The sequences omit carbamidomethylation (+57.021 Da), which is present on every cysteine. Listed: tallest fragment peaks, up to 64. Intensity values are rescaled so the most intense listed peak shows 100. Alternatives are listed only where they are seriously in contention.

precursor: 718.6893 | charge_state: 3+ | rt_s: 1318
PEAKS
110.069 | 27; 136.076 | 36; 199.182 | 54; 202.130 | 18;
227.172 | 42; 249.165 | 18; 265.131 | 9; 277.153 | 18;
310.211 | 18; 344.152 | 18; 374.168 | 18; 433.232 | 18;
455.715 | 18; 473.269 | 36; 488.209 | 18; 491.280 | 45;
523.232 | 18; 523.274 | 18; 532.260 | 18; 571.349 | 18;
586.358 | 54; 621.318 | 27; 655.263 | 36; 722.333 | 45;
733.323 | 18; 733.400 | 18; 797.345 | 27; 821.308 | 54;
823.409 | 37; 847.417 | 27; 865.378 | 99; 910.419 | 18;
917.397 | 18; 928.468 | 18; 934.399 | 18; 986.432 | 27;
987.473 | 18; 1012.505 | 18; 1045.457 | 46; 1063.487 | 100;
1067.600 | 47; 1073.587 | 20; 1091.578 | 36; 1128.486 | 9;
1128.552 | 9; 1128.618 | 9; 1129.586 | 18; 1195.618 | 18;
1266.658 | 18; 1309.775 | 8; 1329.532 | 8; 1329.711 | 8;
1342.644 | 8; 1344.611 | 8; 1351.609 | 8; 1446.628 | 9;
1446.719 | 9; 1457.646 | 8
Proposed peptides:
1) LLYTISTGQNPTGSCLSADR - 60%
Marked peaks: 136.076 (imm(Y)), 199.182 (a2), 227.172 (b2), 277.153 (int LY), 344.152 (y3-NH3), 473.269 (b4-H2O), 491.280 (b4), 523.232 (y10-H2O++), 586.358 (b5-H2O), 865.378 (y8), 1045.457 (y10-H2O), 1063.487 (y10), 1091.578 (b10), 1344.611 (y13-H2O), 1446.628 (y14-NH3)

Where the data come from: The sample: organism: Schwanniomyces etchellsii; strain: CECT 11406; material: yeast cells. Digestion was done with trypsin. Spectra from TripleTOF 6600+.